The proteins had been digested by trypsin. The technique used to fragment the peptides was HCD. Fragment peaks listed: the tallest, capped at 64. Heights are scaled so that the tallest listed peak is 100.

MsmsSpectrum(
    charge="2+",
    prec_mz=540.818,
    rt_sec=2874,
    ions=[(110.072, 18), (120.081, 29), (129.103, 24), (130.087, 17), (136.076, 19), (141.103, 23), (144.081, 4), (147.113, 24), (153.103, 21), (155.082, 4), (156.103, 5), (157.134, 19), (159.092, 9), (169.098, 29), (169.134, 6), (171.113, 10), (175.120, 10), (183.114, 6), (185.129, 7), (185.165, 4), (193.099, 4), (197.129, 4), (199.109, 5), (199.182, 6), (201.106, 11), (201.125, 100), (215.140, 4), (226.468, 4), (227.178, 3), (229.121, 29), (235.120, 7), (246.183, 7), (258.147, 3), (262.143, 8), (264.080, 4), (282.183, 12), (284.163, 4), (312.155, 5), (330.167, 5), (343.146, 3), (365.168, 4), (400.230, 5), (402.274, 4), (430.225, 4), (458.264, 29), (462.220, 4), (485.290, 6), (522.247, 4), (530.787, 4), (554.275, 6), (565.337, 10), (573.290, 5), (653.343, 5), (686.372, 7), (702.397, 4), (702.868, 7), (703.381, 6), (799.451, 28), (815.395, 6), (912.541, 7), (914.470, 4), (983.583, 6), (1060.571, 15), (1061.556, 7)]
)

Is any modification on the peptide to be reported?
No.

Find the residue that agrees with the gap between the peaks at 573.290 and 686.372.
The gap equals 113.082 and corresponds to leucine or isoleucine (L/I), which has a residue mass of 113.084.

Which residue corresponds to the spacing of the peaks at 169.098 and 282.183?
Gap: 113.085 | Match: leucine or isoleucine (L/I) | Residue mass: 113.084

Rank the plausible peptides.
PALLIDPVDK (very strong)

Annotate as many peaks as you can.
147.113 (y1+), 262.143 (y2+), 458.264 (y4+), 573.290 (y5+), 686.372 (y6+), 799.451 (y7+), 400.230 (y7++), 912.541 (y8+), 983.583 (y9+), 169.098 (b2+), 282.183 (b3+), 129.103 (y1-H2O+), 130.087 (y1-NH3+), 141.103 (a2+), 312.155 (internal DPV)

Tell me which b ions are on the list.
b2 and b3.

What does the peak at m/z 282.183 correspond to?
The ion at m/z 282.183 is b3+, corresponding to the first 3 residues (PAL), charge 1+.

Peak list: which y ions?
y1, y2, y4, y5, y6, y7, y8 and y9.